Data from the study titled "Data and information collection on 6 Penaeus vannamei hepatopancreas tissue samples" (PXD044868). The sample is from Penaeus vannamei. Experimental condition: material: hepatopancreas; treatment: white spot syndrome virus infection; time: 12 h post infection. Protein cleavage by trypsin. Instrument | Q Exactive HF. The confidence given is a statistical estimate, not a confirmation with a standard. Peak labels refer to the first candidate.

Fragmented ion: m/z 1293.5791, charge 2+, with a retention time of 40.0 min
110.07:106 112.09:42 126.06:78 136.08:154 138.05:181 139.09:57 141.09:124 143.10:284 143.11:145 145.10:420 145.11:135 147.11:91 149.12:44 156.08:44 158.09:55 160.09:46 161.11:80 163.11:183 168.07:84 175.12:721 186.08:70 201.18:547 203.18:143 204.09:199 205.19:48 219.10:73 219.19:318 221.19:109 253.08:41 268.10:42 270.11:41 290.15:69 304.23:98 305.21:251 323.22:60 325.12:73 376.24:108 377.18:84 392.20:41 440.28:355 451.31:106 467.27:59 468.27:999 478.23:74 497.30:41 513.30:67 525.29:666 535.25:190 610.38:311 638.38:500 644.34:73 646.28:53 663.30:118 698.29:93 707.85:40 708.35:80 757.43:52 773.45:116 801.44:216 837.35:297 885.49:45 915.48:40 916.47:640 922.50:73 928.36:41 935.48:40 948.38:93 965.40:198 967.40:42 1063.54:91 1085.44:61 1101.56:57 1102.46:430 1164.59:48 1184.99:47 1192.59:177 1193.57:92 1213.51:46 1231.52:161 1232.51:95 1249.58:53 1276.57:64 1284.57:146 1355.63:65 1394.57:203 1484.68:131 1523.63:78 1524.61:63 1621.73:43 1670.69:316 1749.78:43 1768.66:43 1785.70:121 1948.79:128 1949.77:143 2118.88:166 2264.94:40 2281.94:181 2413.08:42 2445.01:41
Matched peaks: 175.12 y1 +R | 290.15 y2 +D | 377.18 y3 +S | 478.23 y4 +T | 535.25 y5 +G | 663.30 y6 +Q | 837.35 y7 +C(pam) | 965.40 y8 +Q | 1102.46 y9 +H | 1231.52 y10 +E | 1394.57 y11 +Y | 1523.63 y12 +E | 1670.69 y13 +F | 1785.70 y14 +D | 1948.79 y15 +Y | 2118.88 y17 +GL | 468.27 b1 +(itraq8)-Y | 525.29 b2 +G | 638.38 b3 +L | 801.44 b4 +Y | 916.47 b5 +D | 1063.54 b6 +F | 1192.59 b7 +E | 1355.63 b8 +Y | 1484.68 b9 +E | 1621.73 b10 +H | 1749.78 b11 +Q | 158.09 y1-NH3 | 646.28 y6-NH3 | 948.38 y8-NH3 | 1085.44 y9-NH3 | 1213.51 y10-H2O | 1768.66 y14-NH3 | 440.28 a1 | 497.30 a2 | 610.38 a3 | 773.45 a4 | 1164.59 a7 | 1284.57 prec-H2O 2+ | 110.07 Imm-H | 112.09 Imm-R-NH3 | 136.08 Imm-Y | 305.21 cleaved tag
Sequences that fit:
1) (itraq8)-YGLYDFEYEHQC(pam)QGTSDR | 90%
Mods: an iTRAQ 8-plex tag on the N-terminus and propionamide on C12; Calculated mass: 2585.1436 Da; Explained intensity: 60%; Cleavages seen: 17 of 17; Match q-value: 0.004; Source protein: Cofilin/actin-depolymerizing factor (C7M84_014722, A0A3R7Q305); Organism: Penaeus vannamei; Observed mass: 2585.144 Da